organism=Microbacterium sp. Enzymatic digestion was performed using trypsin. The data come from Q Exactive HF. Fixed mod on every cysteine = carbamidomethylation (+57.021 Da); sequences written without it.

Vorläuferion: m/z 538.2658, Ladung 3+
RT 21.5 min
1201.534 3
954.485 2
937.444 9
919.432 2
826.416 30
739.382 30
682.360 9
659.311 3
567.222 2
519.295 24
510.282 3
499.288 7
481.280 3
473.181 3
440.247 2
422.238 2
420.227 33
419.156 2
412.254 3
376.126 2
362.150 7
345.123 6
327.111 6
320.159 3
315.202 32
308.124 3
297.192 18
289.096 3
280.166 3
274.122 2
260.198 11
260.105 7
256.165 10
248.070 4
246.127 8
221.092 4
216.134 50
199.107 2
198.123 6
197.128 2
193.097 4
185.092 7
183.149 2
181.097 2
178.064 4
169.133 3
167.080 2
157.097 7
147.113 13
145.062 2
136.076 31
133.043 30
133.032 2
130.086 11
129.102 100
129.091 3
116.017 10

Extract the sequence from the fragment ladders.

The precursor is at m/z 538.2658, its charge is 3+, and its neutral mass is 1611.776 Da.

The y series goes from the C-terminus, and its starting value is water plus a proton (19.018):
y1 147.113: +128.095 = K
y2 260.198: +113.085 = L/I
y3 420.227: +160.029 = C(+57.02)
y4 519.295: +99.068 = V
y5 682.360: +163.065 = Y
y6 739.382: +57.022 = G
y7 826.416: +87.034 = S
y8 954.485: +128.069 = Q
y10 1201.534: +247.049 = a gap consistent with C(+57.02) + S
Mass difference, last y ion to MH+: 411.25 = an unread stretch

Reading from the N-terminal end, the b series starts at a proton (1.007):
b2 216.134: +215.127 = a gap consistent with K + S
b3 315.202: +99.068 = V
b4 412.254: +97.052 = P
b5 499.288: +87.034 = S
b6 659.311: +160.023 = C(+57.02)

Sequence with mass gaps: [215.127]VPSCQSGYVCLK. Any L could be I.

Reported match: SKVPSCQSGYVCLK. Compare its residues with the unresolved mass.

- SK: calculated 215.127, observed 215.127
Calculated mass 1611.775 Da; observed 1611.776 Da.

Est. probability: 0.99
Explained peaks:
* 129.102 = y1-H2O
* 130.086 = y1-NH3
* 133.043 = imm(C(cam))
* 136.076 = imm(Y)
* 145.062 = internal SG
* 147.113 = y1
* 157.097 = internal PS-CO
* 167.080 = internal PS-H2O
* 169.133 = internal VP-CO
* 185.092 = internal PS
* 193.097 = internal GY-CO
* 197.128 = internal VP
* 198.123 = b2-H2O
* 199.107 = b2-NH3
* 216.134 = b2
* 221.092 = internal GY
* 246.127 = internal CL-CO
* 248.070 = internal SC
* 260.105 = internal VC
* 260.198 = y2
* 274.122 = internal CL
* 289.096 = internal CQ
* 297.192 = b3-H2O
* 308.124 = internal SGY
* 315.202 = b3
* 320.159 = internal GYV
* 327.111 = internal PSC-H2O
* 345.123 = internal PSC
* 376.126 = internal SCQ
* 412.254 = b4
* 420.227 = y3
* 473.181 = internal PSCQ
* 481.280 = b5-H2O
* 499.288 = b5
* 519.295 = y4
* 659.311 = b6
* 682.360 = y5
* 739.382 = y6
* 826.416 = y7
* 937.444 = y8-NH3
* 954.485 = y8
* 1201.534 = y10